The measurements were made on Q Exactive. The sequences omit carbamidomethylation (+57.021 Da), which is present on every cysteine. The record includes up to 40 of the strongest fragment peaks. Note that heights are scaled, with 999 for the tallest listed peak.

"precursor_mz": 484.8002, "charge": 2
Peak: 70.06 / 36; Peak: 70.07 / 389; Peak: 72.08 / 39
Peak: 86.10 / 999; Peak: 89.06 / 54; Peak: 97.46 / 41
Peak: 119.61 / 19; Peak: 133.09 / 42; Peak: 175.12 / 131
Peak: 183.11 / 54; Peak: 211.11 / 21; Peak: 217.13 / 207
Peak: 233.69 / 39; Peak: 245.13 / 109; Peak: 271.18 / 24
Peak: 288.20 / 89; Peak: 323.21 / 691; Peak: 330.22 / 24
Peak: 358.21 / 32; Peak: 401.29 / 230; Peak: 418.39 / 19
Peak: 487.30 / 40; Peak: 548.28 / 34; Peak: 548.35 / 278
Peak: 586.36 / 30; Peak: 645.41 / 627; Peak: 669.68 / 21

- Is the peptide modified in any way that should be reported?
  Yes, namely acetylation on the N-terminus.

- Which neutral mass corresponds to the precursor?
  967.586 Da = 2 × (m/z − 1.00728).

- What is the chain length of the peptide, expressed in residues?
  The peptide is 8 residues long.

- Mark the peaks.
  imm P = 70.07 | imm L/I = 86.10 | y1 = 175.12 | a2 = 183.11 | b2 = 211.11 | internal-PF-CO = 217.13 | internal-PF = 245.13 | y2-NH3 = 271.18 | y2 = 288.20 | y5²⁺ = 323.21 | internal-LPF = 358.21 | y3 = 401.29 | y4 = 548.35 | y5 = 645.41

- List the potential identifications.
  (ac)-PALPFILR
Certainty: confident, 99%
Close rivals: none